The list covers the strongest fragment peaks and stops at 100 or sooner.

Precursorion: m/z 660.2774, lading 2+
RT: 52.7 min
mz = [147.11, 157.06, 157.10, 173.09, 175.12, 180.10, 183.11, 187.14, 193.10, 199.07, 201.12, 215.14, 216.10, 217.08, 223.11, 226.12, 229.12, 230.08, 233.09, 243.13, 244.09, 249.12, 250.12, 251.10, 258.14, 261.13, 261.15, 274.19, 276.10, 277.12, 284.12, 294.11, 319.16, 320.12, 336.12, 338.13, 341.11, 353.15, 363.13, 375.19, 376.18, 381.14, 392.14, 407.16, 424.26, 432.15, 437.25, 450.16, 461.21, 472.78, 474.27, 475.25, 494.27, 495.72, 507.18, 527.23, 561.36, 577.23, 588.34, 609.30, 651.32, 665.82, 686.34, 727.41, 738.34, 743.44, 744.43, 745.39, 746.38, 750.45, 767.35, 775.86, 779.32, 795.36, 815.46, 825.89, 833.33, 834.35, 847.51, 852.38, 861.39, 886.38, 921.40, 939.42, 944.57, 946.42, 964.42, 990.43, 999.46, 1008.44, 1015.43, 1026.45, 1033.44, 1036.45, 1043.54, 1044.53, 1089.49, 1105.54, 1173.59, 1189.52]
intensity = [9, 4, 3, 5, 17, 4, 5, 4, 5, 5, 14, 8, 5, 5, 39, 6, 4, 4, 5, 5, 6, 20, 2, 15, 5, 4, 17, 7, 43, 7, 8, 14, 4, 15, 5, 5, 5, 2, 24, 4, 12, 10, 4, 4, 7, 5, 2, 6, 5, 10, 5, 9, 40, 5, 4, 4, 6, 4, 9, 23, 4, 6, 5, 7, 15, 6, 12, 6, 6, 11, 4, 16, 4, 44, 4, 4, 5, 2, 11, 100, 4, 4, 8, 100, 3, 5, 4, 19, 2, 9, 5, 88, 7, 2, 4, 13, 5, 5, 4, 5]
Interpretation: (carb)-SYSSGGEDGYVR
Match confidence: firm, 99%
Could also be: none
Calculated monoisotopic mass: 1318.5426 Da; Matched intensity: 59%; Source protein: Eukaryotic translation initiation factor 3 subunit I (EIF3I, Q13347); Order not fixed by the main ion series: S1-Y2
Assigned peaks:
y9: 939.42
y8: 852.38
y10: 1026.45
y7: 795.36
b2-H2O: 276.10
y4: 494.27
int YS-CO: 223.11
b3-H2O: 363.13
y5: 609.30
y1: 175.12
int YSS-H2O: 320.12
y6: 738.34
int YS: 251.10
b2: 294.11
b3: 381.14
y10-H2O: 1008.44
y9-H2O: 921.40
y2: 274.19
int GGE: 244.09
b4-H2O: 450.16
int YS-H2O: 233.09
y9-H2O 2+: 461.21
int YSS: 338.13
int DGY: 336.12
b5-H2O: 507.18
a3: 353.15
y3: 437.25

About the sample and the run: The sample was sourced from Homo sapiens. Experimental condition: strain: NB4; material: cells; medium: RPMI-1640; method: label-free nanoLC-MS/MS, Q Exactive, Top10 HCD. Proteins were proteolysed with trypsin. Fragmentation = HCD.